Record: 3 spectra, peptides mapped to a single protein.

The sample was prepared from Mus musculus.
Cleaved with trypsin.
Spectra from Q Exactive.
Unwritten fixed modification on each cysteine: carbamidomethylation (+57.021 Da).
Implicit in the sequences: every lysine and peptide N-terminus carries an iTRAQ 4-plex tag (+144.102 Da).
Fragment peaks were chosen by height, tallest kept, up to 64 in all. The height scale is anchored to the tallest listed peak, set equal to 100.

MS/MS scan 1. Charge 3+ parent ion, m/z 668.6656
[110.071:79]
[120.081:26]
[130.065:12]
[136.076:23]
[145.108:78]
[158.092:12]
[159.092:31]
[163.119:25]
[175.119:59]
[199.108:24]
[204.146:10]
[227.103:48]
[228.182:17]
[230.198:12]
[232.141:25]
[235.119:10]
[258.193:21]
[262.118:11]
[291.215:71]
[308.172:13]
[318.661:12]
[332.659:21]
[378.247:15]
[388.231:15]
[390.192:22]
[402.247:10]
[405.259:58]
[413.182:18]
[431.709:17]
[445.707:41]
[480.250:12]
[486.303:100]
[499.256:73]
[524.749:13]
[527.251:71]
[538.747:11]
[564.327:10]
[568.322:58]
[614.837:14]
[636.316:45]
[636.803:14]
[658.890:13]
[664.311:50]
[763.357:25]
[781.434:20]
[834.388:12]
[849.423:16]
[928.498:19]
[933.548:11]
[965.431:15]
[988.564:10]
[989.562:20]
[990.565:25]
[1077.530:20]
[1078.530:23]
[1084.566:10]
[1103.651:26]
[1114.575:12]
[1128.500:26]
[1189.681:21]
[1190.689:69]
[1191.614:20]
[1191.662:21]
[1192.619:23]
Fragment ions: 110.07 (immonium H), 120.08 (immonium F), 136.08 (immonium Y), 145.11 (tag ion), 159.09 (immonium W), 291.22 (y1), 332.66 (b4^2), 388.23 (y2-NH3), 390.19 (b2), 405.26 (y2), 413.18 (int PEW), 445.71 (b6^2), 499.26 (a3), 527.25 (b3), 538.75 (b7^2), 568.32 (y3), 636.32 (a4), 664.31 (b4), 781.43 (y5), 928.50 (y6), 1114.58 (y7)
Plausible peptides:
1) MNHHPEWFNVYNK [high]

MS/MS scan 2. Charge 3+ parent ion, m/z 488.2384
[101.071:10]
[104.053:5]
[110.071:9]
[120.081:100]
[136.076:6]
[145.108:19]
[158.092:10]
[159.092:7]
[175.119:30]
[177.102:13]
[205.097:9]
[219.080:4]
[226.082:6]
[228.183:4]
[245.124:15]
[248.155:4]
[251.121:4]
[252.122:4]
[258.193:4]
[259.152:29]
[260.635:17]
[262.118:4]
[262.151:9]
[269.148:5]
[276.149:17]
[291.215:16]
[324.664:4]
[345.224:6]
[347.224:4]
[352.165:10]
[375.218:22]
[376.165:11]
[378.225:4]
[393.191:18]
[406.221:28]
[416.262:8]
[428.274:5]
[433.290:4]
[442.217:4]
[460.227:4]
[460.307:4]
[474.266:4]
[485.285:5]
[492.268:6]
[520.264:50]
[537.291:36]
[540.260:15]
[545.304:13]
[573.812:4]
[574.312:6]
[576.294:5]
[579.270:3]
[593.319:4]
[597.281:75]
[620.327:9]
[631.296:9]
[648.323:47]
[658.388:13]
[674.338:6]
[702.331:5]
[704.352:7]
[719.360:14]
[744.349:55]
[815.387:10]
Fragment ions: 101.07 (immonium Q), 104.05 (immonium M), 120.08 (immonium F), 145.11 (tag ion), 158.09 (y1-NH3), 175.12 (y1), 177.10 (int FG-CO), 205.10 (int FG), 219.08 (int MS), 245.12 (y2-NH3), 259.15 (b1), 262.12 (y4-NH3^2), 262.15 (y2), 352.17 (int FGF), 376.17 (y3-NH3), 378.23 (a2), 393.19 (y3), 406.22 (b2), 492.27 (a3), 520.26 (b3), 540.26 (y4), 579.27 (y5-H2O), 597.28 (y5), 620.33 (a4), 631.30 (b4-NH3), 648.32 (b4), 702.33 (b5-NH3), 719.36 (b5), 744.35 (y6), 815.39 (y7)
Plausible peptides:
1) NFNQAFGFMSR [high]

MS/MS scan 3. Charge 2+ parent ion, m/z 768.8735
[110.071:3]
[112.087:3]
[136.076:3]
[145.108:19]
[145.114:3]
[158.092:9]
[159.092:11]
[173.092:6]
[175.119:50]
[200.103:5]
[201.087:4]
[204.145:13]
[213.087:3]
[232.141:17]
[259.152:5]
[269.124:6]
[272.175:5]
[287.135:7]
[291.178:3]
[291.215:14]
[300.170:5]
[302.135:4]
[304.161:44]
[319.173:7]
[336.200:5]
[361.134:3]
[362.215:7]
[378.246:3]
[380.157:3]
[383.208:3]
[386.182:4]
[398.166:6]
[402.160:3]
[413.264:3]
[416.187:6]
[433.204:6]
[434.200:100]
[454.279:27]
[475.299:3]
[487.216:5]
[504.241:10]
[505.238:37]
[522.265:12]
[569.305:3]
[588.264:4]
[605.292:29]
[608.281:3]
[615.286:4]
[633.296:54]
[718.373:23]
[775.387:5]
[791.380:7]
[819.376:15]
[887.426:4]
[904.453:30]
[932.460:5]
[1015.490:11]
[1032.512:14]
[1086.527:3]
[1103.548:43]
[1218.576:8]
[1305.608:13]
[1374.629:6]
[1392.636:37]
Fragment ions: 112.09 (immonium R-NH3), 145.11 (tag ion), 158.09 (y1-NH3), 159.09 (immonium W), 173.09 (int TA), 175.12 (y1), 200.10 (int AQ), 201.09 (int AE), 204.15 (a1), 232.14 (b1), 272.18 (int WL-CO), 287.14 (y2-NH3), 291.18 (a2), 300.17 (int WL), 302.14 (int TAE), 304.16 (y2), 319.17 (b2), 386.18 (int AQW), 402.16 (int SDAQ), 416.19 (b3-H2O), 433.20 (y3), 434.20 (b3), 487.22 (y4-NH3), 504.24 (y4), 505.24 (b4), 588.26 (y5-NH3), 605.29 (y5), 615.29 (b5-H2O), 633.30 (b5), 718.37 (y6), 791.38 (a6), 819.38 (b6), 887.43 (y7-NH3), 904.45 (y7), 932.46 (b7), 1015.49 (b8-H2O), 1032.51 (y8), 1086.53 (b9-H2O), 1103.55 (y9), 1218.58 (y10), 1305.61 (y11)
Plausible peptides:
1) SSDAQWLTAEER [high]

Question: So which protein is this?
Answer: Pterin-4-alpha-carbinolamine dehydratase 2 (Pcbd2, Q9CZL5).

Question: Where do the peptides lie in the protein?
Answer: SSDAQWLTAEER (35-46), NFNQAFGFMSR (75-85), MNHHPEWFNVYNK (93-105).

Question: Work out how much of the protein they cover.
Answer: They account for 36 of the protein's 136 residues (26%).